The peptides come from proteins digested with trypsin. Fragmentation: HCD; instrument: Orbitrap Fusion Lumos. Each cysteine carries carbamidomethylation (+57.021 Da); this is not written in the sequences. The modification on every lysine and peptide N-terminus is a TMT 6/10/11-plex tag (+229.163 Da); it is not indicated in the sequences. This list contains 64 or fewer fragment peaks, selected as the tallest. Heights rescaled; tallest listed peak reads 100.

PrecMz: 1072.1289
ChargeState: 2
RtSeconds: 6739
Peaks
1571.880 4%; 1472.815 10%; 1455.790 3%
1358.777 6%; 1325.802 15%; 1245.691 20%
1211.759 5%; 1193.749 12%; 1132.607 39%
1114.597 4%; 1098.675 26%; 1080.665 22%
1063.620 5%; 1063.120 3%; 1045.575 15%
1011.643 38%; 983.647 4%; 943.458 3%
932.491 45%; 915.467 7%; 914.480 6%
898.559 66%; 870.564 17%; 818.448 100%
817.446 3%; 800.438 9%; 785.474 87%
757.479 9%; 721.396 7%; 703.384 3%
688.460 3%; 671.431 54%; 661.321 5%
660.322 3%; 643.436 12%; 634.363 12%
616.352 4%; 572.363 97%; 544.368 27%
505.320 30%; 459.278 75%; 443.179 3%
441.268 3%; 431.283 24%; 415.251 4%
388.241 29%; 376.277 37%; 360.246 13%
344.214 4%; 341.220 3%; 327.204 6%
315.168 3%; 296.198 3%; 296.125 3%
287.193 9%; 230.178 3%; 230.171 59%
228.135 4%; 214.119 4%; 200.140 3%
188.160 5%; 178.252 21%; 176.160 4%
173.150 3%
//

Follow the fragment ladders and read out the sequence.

In neutral form, the 2+ precursor at m/z 1072.1289 has a mass of 2142.243 Da.

y ions read from the C-terminal end; the starting point is water plus a proton (19.018):
y1 376.277: +357.259 = K(+229.16)
y2 505.320: +129.043 = E
y3 634.363: +129.043 = E
y4 721.396: +87.033 = S
y5 818.448: +97.052 = P
y6 932.491: +114.043 = N
y7 1045.575: +113.084 = L/I
y8 1132.607: +87.032 = S
y9 1245.691: +113.084 = L/I
y10 1358.777: +113.086 = L/I
y11 1472.815: +114.038 = N
y12 1571.880: +99.065 = V
From the final y ion to the whole peptide (MH+): 571.37 = a gap (residues unknown)

b fragments, read from the N-terminus, starting with one proton (1.007):
b1 287.193: +286.186 = G with the terminal +229.16
b2 388.241: +101.048 = T
b3 459.278: +71.037 = A
b4 572.363: +113.085 = L/I
b5 671.431: +99.068 = V
b6 785.474: +114.043 = N
b7 898.559: +113.085 = L/I
b8 1011.643: +113.084 = L/I
b9 1098.675: +87.032 = S
b10 1211.759: +113.084 = L/I
b11 1325.802: +114.043 = N

Peptide matched to the spectrum: GTALVNLLSINPSEEK, computed mass 2142.230 Da. Caveat: nothing in these steps tells L from I.

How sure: 99%
Peak assignments: 376.277 -> y1 | 505.320 -> y2 | 634.363 -> y3 | 721.396 -> y4 | 818.448 -> y5 | 932.491 -> y6 | 1045.575 -> y7 | 1132.607 -> y8 | 1245.691 -> y9 | 1358.777 -> y10 | 1472.815 -> y11 | 1571.880 -> y12 | 287.193 -> b1 | 388.241 -> b2 | 459.278 -> b3 | 572.363 -> b4 | 671.431 -> b5 | 785.474 -> b6 | 898.559 -> b7 | 1011.643 -> b8 | 1098.675 -> b9 | 1211.759 -> b10 | 1325.802 -> b11 | 616.352 -> y3-18 | 703.384 -> y4-18 | 800.438 -> y5-18 | 914.480 -> y6-18 | 915.467 -> y6-17 | 1114.597 -> y8-18 | 1455.790 -> y11-17 | 441.268 -> b3-18 | 1080.665 -> b9-18 | 1193.749 -> b10-18 | 360.246 -> a2 | 431.283 -> a3 | 544.368 -> a4 | 643.436 -> a5 | 757.479 -> a6 | 870.564 -> a7 | 983.647 -> a8 | 1063.120 -> precursor-18^2+ | 1063.620 -> precursor-17^2+ | 200.140 -> internal NL-28 | 214.119 -> internal VN | 228.135 -> internal NL | 315.168 -> internal SIN | 327.204 -> internal LVN | 341.220 -> internal NLL | 443.179 -> internal PSEE | 230.171 -> intact tag